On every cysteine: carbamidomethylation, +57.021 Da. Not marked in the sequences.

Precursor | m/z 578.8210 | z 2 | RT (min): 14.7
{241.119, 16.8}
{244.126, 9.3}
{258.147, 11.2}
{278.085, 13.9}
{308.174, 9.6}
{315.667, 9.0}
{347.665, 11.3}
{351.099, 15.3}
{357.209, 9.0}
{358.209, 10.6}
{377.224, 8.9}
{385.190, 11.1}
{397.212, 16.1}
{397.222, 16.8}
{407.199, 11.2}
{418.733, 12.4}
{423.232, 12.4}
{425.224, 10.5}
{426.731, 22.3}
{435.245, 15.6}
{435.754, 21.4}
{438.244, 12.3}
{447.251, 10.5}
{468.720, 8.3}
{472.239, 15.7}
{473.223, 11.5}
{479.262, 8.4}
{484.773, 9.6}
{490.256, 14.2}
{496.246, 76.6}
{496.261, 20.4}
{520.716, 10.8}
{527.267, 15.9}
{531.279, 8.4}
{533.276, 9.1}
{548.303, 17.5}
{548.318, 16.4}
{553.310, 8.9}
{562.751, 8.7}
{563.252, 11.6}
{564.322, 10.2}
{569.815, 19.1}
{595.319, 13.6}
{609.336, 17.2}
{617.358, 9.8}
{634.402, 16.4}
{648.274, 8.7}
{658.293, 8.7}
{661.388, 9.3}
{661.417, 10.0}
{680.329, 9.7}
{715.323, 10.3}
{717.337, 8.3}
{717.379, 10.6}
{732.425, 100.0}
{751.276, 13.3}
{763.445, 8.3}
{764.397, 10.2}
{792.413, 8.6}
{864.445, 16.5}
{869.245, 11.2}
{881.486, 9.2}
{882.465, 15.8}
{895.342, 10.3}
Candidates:
1. STVHAITATQK (prob. 99%)
Molecular formula: C49H85N15O17; Calculated monoisotopic mass: 1155.6248 Da; Matched intensity: 41%; Specificity: one end was not made by the enzyme; Residues the ladder does not order: S1-T2, A8-T9, Q10-K11
Peak identities: y4+ = 447.25 | y5+ = 548.30 | y6+ = 661.39 | y7+ = 732.43 | y8++ = 435.25 | y9++ = 484.77 | b5+ = 496.25 | b6+ = 609.34 | b9+ = 882.47 | y2-NH3+ = 258.15 | y3-H2O+ = 358.21 | y5-NH3+ = 531.28 | y8-NH3++ = 426.73 | b4-H2O+ = 407.20 | b9-H2O+ = 864.45 | precursor-H2O++ = 569.82 | HAIT internal = 423.23

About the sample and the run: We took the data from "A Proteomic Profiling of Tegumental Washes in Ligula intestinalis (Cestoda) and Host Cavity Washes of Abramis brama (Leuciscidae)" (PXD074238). Washes in PBS with protease inhibitors; SDS lysis, TCEP reduction, chloroacetamide alkylation, S-Trap trypsin digestion; nano-LC on Aurora C18 column, 70-min gradient; timsTOF Pro positive-mode DDA-PASEF. Sample details: extract: PBS wash with protease inhibitors. Proteins were digested with trypsin. The spectra were recorded on timsTOF Pro.